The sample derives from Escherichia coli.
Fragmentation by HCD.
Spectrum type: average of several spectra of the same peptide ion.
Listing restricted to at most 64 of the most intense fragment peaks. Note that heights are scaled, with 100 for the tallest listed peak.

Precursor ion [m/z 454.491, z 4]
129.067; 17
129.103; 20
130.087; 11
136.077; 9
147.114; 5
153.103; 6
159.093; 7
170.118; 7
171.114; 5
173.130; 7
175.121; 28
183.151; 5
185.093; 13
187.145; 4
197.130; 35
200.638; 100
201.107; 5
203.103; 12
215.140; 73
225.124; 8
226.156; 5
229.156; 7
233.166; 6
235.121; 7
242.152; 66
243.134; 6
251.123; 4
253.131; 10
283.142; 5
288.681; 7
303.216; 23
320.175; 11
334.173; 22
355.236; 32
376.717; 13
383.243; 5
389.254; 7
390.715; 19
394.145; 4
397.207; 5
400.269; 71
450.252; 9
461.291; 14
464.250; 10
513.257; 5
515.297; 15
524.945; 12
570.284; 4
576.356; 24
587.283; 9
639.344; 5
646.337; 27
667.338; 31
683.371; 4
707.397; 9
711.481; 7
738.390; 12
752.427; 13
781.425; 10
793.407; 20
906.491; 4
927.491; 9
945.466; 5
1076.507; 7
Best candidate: EIPMRPGQLFMDPKR (firm)
Elemental formula: C80H131N23O21S2; Theoretical neutral mass: 1813.9331 Da
Fragment assignments: y_1 at 175.121, y_3^2+ at 200.638, a_2 at 215.140, b_2-H2O at 225.124, internal PK at 226.156, internal QL at 242.152, b_2 at 243.134, internal PGQ at 283.142, y_2 at 303.216, y_3-NH3 at 383.243, internal FMD at 394.145, y_6^2+ at 397.207, y_3 at 400.269, y_4 at 515.297, y_13^3+ at 524.945, y_5 at 646.337, internal PMRPGQ at 667.338, y_12^2+ at 738.390, y_6 at 793.407, y_7 at 906.491